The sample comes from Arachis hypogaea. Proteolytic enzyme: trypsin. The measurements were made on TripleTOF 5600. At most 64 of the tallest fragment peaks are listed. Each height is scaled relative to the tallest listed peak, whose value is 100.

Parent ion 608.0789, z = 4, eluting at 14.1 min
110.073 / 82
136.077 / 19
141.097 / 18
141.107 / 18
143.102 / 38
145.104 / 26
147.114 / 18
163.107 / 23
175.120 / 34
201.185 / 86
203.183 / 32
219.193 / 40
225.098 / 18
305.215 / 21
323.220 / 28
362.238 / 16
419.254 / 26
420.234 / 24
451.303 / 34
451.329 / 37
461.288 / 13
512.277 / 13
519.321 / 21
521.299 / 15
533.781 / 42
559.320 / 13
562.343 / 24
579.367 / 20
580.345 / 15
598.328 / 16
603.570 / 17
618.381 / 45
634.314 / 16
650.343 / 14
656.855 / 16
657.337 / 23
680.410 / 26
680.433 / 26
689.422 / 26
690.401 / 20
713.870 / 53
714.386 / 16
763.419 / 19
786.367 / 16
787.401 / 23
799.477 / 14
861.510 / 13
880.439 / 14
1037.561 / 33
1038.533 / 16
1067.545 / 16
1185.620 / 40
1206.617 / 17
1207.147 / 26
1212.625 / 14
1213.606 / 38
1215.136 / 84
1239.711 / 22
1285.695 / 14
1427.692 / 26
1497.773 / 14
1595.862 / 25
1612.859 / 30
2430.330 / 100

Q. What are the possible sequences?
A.
1. [+304.2054]-NREFAGSFVNVSHTQK[+304.2054]	99%

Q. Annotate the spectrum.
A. H immonium 110.073; whole tag 305.215; b1 419.254; b7²⁺ 533.781; y7²⁺ 559.320; y2-NH3 562.343; y2 579.367; precursor-H2O⁴⁺ 603.570; b9²⁺ 656.855; y3 680.433; b10²⁺ 713.870; b11²⁺ 763.419; y4-H2O 799.477; b8 1213.606; b12 1612.859